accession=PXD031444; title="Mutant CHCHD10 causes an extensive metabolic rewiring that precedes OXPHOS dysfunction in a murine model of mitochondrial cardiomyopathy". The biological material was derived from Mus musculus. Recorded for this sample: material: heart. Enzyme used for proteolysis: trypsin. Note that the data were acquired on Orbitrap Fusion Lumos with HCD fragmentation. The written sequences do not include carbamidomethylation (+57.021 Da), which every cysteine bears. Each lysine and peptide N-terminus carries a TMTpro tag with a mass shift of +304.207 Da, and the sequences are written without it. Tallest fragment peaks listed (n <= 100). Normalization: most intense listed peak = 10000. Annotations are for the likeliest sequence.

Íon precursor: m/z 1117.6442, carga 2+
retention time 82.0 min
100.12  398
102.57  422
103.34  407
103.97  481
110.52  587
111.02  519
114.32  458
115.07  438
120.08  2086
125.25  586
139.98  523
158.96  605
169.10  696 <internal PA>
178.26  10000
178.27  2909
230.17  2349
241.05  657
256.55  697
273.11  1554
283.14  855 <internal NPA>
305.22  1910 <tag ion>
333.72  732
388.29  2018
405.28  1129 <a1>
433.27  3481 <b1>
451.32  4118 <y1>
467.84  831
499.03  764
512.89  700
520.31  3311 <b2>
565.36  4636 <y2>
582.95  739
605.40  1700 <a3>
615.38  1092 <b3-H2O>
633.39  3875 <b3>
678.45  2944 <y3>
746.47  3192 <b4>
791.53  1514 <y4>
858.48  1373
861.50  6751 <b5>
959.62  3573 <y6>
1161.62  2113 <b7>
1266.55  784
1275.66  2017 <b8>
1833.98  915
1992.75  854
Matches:
  QSLIDWNNPAIINK - 99%
PTMs: only the fixed ones
Formula: C89[13C]14H166N22[15N]4O28
Backbone bonds with an ion: 11 of 13
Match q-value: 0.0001
Protein match: Proteasome adapter and scaffold protein ECM29 (Ecpas, Q6PDI5)
Measured neutral mass: 2233.274 Da
Order not fixed by the main ion series: W6-N7, P9-A10